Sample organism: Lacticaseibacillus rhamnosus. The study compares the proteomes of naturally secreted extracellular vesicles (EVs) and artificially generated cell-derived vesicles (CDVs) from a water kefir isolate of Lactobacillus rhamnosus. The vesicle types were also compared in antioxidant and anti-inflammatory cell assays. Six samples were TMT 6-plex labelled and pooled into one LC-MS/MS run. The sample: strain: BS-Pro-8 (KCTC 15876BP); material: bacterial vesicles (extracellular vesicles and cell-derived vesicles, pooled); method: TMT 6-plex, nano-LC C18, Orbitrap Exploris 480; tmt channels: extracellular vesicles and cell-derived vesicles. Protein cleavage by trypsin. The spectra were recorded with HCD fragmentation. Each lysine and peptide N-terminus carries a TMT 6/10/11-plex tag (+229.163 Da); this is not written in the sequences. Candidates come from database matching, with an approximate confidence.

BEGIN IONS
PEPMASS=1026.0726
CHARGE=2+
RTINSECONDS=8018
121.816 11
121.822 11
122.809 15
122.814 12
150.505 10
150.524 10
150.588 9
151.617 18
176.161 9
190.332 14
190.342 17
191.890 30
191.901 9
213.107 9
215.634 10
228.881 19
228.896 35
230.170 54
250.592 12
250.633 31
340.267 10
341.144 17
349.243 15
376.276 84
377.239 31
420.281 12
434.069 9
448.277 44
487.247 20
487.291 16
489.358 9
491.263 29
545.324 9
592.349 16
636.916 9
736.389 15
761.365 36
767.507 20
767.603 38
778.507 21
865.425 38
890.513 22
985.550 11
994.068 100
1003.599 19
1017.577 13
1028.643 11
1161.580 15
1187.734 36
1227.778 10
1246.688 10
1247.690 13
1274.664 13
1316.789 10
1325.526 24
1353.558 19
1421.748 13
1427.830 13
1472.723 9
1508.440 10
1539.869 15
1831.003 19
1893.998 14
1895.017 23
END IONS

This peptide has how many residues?
14 residues.

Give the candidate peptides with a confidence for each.
FAPM[Oxidation]IQDLAQVTDK (99%)

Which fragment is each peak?
m/z 230.17: cleaved tag
m/z 349.24: a1
m/z 376.28: y1
m/z 377.24: b1
m/z 420.28: a2
m/z 448.28: b2
m/z 545.32: b3
m/z 592.35: y3
m/z 890.51: y6
m/z 994.07: precursor-CH4SO++
m/z 1003.60: y7
m/z 1246.69: y9
m/z 1247.69: y9 iso1
m/z 1539.87: y12-CH4SO